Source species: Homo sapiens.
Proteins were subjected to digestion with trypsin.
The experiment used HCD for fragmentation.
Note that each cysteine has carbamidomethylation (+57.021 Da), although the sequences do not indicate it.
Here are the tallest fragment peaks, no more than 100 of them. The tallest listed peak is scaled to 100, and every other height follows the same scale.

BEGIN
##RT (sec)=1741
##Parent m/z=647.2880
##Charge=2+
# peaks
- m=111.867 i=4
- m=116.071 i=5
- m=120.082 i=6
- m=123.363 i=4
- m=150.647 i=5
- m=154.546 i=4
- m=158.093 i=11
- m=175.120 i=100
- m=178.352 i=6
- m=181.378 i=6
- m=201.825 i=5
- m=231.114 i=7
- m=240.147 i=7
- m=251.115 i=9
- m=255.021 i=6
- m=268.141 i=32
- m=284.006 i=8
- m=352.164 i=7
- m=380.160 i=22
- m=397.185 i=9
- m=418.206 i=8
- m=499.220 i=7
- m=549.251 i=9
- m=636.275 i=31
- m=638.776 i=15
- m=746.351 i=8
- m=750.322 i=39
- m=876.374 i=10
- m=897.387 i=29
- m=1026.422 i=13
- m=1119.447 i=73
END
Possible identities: {"(-17.03)-QREFNSMQDR": 0.99}
Modified residues: cyclisation to pyroglutamate on the N-terminus
Monoisotopic mass: 1292.5568 Da
Share of listed intensity explained: 84%
Protein match: Armadillo-like helical domain-containing protein 4 (ARMH4, Q86TY3)
Protein positions: 753-762
Observed mass: 1292.561 Da
Order taken from the database: Q1-R2, Q8-D9
Peak identities:
* 175.120 = y1
* 418.206 = y3
* 549.251 = y4
* 636.275 = y5
* 750.322 = y6
* 897.387 = y7
* 1026.422 = y8
* 268.141 = b2
* 397.185 = b3
* 876.374 = b7
* 1119.447 = b9
* 158.093 = y1-NH3
* 251.115 = b2-NH3
* 380.160 = b3-NH3
* 240.147 = a2
* 638.776 = parent-NH3 2+
* 120.082 = F immonium